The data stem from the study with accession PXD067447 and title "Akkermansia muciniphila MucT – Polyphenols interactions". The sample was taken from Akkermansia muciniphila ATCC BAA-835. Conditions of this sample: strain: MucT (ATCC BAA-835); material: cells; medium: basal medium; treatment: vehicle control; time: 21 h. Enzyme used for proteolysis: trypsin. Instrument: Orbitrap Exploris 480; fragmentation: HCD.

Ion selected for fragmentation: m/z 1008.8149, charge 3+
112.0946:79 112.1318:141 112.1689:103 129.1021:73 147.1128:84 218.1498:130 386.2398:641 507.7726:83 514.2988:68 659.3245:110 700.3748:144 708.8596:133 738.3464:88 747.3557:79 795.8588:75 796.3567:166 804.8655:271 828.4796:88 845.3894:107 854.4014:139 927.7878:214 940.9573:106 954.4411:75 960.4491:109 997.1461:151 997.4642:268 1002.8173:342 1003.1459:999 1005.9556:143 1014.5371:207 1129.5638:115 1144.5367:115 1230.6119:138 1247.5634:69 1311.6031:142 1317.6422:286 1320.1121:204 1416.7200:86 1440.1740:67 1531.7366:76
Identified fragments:
  147.1128 y1 +K
  218.1498 y2 +A
  386.2398 y4 +PA
  514.2988 y5 +Q
  700.3748 y6 +W
  828.4796 y7 +K
  1014.5371 y9 +GE
  507.7726 y9²⁺
  1129.5638 y10 +D
  1230.6119 y11 +T
  1317.6422 y12 +S
  659.3245 y12²⁺
  1416.7200 y13 +V
  708.8596 y13²⁺
  1531.7366 y14 +D
  940.9573 y17²⁺ +YSV
  927.7878 y26³⁺
  1144.5367 b11
  747.3557 b14²⁺ +YSV
  804.8655 b15²⁺ +D
  854.4014 b16²⁺ +V
  1005.9556 b19²⁺ +STD
  1320.1121 b24²⁺
  129.1021 y1-H2O
  1440.1740 y27-NH3²⁺
  738.3464 b14-H2O²⁺
  795.8588 b15-H2O²⁺
  796.3567 b15-NH3²⁺
  845.3894 b16-H2O²⁺
  1247.5634 b23-NH3²⁺
  1002.8173 precursor-H2O³⁺
  1003.1459 precursor-NH3³⁺
Best match: QDGSSNGRVKDYSVDVSTDGEKWQPAAK
Confidence in the match: 90%
Other possibilities: n/a
PTMs: none
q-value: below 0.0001
Protein: beta-galactosidase (Amuc_0824, B2UQC2)
Protein positions: 1188-1215
Taxon: Akkermansia muciniphila
Observed mass: 3023.423 Da